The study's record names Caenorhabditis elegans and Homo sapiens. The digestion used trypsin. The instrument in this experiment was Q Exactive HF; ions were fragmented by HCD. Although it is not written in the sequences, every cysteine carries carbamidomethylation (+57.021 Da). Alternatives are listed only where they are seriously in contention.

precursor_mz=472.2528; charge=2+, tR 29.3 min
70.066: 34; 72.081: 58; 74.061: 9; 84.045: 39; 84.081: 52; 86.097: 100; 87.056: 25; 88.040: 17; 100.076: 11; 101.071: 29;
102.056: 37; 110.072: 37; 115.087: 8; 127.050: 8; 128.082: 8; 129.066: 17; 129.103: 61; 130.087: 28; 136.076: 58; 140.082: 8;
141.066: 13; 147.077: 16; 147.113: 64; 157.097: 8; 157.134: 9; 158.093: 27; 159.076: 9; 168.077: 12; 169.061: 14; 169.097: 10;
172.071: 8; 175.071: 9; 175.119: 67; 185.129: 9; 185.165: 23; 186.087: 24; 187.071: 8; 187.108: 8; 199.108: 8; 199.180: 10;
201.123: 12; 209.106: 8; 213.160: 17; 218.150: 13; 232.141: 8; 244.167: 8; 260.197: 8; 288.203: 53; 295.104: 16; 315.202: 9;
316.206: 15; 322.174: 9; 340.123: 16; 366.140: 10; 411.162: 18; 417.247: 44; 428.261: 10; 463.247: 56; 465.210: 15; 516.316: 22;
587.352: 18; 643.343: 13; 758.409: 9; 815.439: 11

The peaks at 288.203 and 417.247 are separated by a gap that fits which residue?
Spacing 129.044 -> glutamate (E), residue mass 129.043.

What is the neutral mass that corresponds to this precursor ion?
Neutral mass = 2 × (m/z − 1.00728) = 942.491 Da.

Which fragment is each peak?
175.119 y1, 288.203 y2, 417.247 y3, 516.316 y4, 587.352 y5, 758.409 y7, 815.439 y8, 186.087 b2, 168.077 b2-18, 169.061 b2-17, 340.123 b4-17, 411.162 b5-17, 101.071 a1, 158.093 a2, 463.247 parent-18^2, 172.071 int GN, 72.081 imm. V, 84.045 imm. E-18, 86.097 imm. L/I, 87.056 imm. N, 102.056 imm. E

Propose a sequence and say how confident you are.
QGGNAVEIR - very high

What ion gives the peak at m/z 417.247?
It is y3 at m/z 417.247: the last 3 residues (EIR), charge 1+.